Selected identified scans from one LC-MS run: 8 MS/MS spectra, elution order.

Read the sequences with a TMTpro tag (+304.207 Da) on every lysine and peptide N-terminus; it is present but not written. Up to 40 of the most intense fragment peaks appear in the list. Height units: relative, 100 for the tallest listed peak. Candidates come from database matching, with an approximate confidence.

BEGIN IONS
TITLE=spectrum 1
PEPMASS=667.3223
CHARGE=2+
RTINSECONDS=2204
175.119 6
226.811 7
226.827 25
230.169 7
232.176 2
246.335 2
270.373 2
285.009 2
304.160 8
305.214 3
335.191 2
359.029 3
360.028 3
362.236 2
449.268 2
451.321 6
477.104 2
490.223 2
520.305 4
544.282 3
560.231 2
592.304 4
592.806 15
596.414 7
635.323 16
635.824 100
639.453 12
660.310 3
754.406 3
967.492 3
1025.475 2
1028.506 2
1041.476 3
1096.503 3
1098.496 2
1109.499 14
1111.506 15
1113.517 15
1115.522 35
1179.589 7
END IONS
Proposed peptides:
1. GSAFSM(ox)EER (prob. 90%)
Precursor error: -0.3 ppm
Bonds covered: 6 of 8
Residues whose order the peaks leave open: F4-S5, M6-E7
Identified fragments: 635.323 parent-CH4SO++, 304.160 y2+, 175.119 y1+, 520.305 b3+, 305.214 intact tag, 754.406 b5+, 449.268 b2+, 362.236 b1+

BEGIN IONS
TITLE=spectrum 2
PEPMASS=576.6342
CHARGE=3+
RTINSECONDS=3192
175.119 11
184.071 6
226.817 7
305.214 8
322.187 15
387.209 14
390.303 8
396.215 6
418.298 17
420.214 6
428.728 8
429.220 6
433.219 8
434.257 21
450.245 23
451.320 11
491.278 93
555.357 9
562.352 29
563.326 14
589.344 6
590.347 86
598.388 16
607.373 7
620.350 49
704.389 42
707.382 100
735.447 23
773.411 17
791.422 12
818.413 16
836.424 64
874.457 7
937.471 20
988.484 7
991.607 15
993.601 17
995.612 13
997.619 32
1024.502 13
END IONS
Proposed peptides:
1. EGVNSTESGLQFR (prob. 99%)
Precursor error: -0.2 ppm
Bonds covered: 12 of 12
Residues whose order the peaks leave open: none
Identified fragments: 707.382 y6+, 491.278 b2+, 590.347 b3+, 836.424 y7+, 620.350 y5+, 704.389 b4+, 562.352 a3+, 450.245 y3+, 434.257 b1+, 937.471 y8+, 773.411 b5-H2O+, 818.413 y7-H2O+, 322.187 y2+, 563.326 y4+, 1024.502 y9+, 791.422 b5+, 175.119 y1+, 305.214 intact tag, 433.219 y3-NH3+, 874.457 b6-H2O+

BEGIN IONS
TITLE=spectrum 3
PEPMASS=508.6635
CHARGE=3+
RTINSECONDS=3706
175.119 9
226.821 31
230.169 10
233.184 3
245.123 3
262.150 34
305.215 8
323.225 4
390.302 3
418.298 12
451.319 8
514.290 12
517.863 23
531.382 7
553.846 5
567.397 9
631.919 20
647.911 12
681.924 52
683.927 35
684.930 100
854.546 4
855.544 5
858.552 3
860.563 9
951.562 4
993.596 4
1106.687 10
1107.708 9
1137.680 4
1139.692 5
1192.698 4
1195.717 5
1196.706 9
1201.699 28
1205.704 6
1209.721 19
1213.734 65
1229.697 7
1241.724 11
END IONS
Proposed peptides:
1. ILAKVESR (prob. 99%)
Precursor error: -0.4 ppm
Bonds covered: 6 of 7
Residues whose order the peaks leave open: A3-K4
Identified fragments: 262.150 y2+, 517.863 b4++, 631.919 b6++, 418.298 b1+, 1106.687 y7+, 567.397 b5++, 175.119 y1+, 305.215 intact tag, 531.382 b2+, 553.846 y7++, 993.596 y6+, 390.302 a1+, 245.123 y2-NH3+

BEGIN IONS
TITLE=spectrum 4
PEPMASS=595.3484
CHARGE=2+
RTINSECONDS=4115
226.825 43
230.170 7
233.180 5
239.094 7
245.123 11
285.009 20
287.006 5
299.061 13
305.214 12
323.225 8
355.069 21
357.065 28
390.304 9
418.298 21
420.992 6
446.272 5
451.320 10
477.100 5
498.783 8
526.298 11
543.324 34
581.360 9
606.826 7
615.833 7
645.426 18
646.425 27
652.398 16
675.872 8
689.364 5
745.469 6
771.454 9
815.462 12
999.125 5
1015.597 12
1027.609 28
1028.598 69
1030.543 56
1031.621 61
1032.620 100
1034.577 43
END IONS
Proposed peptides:
1. IYAYLSR (prob. 90%)
Precursor error: -0.4 ppm
Bonds covered: 4 of 6
Residues whose order the peaks leave open: L5-R7
Identified fragments: 418.298 b1+, 652.398 b3+, 305.214 intact tag, 815.462 b4+, 245.123 y2-NH3+, 581.360 b2+, 390.304 a1+

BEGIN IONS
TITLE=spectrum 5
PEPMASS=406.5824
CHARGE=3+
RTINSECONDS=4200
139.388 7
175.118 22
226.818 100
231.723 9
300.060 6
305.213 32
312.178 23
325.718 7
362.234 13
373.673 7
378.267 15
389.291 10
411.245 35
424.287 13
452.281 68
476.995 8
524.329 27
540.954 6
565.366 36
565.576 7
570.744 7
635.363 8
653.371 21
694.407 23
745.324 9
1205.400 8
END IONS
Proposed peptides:
1. FLELVHR (prob. 99%)
Precursor error: +0.1 ppm
Bonds covered: 6 of 6
Residues whose order the peaks leave open: none
Identified fragments: 452.281 b1+, 565.366 b2+, 411.245 y3+, 305.213 intact tag, 524.329 y4+, 694.407 b3+, 312.178 y2+, 175.118 y1+, 653.371 y5+, 424.287 a1+, 635.363 y5-H2O+

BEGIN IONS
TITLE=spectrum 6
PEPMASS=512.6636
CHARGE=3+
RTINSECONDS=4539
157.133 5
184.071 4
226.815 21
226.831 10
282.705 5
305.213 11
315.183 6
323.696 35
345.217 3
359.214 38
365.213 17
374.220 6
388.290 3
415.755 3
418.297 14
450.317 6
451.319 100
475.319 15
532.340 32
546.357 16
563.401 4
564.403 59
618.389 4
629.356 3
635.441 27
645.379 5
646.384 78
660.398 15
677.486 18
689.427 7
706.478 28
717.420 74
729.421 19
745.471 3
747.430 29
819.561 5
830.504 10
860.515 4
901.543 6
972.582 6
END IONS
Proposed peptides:
1. LNNALAAIK (prob. 99%)
Precursor error: -0.2 ppm
Bonds covered: 8 of 8
Residues whose order the peaks leave open: none
Identified fragments: 451.319 y1+, 646.384 b3+, 717.420 b4+, 564.403 y2+, 532.340 b2+, 706.478 y4+, 635.441 y3+, 418.297 b1+, 305.213 intact tag, 830.504 b5+, 689.427 a4+, 901.543 b6+, 972.582 b7+, 282.705 y2++, 819.561 y5+, 618.389 a3+, 629.356 b3-NH3+
Another precursor seems to contribute: GIANSILIK [z=3] - 475.319 b2+, 546.357 b3+, 660.398 b4+, 677.486 y3+, 747.430 b5+, 860.515 b6+

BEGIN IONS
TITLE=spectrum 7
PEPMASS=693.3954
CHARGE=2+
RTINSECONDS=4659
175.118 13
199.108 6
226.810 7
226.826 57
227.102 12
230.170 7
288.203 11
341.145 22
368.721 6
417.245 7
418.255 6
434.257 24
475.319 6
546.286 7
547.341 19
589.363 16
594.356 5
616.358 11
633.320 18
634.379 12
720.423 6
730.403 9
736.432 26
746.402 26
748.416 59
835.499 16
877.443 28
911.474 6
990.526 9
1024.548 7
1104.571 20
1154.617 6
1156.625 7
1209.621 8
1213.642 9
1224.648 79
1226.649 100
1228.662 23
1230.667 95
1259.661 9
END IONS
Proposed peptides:
1. GINFVFATGR (prob. 90%)
Precursor error: -1.8 ppm
Bonds covered: 6 of 9
Residues whose order the peaks leave open: F6-G9
Identified fragments: 736.432 b4+, 835.499 b5+, 589.363 b3+, 175.118 y1+, 1024.548 y9+, 911.474 y8+, 475.319 b2+
Another precursor seems to contribute: EISNPENLMLSEELR [z=3] - 288.203 y2+, 417.245 y3+, 546.286 y4+, 547.341 b2+, 633.320 y5+, 746.402 y6+, 748.416 b4+, 877.443 y7+, 990.526 y8+, 1104.571 y9+

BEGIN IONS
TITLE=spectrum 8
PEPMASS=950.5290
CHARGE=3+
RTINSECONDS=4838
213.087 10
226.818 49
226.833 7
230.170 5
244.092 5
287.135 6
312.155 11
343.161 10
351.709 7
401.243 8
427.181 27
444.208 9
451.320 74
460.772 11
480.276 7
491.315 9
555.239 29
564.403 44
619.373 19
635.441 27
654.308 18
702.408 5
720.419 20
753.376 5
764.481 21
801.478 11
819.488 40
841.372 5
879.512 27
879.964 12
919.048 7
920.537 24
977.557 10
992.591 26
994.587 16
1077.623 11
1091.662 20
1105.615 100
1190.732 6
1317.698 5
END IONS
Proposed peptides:
1. SVQTVTGQPDVDQVVLDEAIK (prob. 99%)
Precursor error: -1.0 ppm
Bonds covered: 16 of 20
Residues whose order the peaks leave open: S1-V2, P9-D10, V11-Q13
Identified fragments: 1105.615 b8+, 451.320 y1+, 564.403 y2+, 819.488 b5+, 555.239 internal PDVDQ, 635.441 y3+, 879.512 y5+, 427.181 internal PDVD, 992.591 y6+, 920.537 b6+, 764.481 y4+, 1091.662 y7+, 720.419 b4+, 619.373 b3+, 654.308 internal PDVDQV, 312.155 internal PDV, 801.478 b5-H2O+, 1077.623 a8+, 213.087 internal PD, 343.161 internal VDQ, 977.557 b7+, 491.315 b2+, 287.135 internal TGQ, 1190.732 y8+, 1317.698 b10+, 244.092 internal DQ, 702.408 b4-H2O+

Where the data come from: Protease: trypsin. The data come from Orbitrap Fusion Lumos.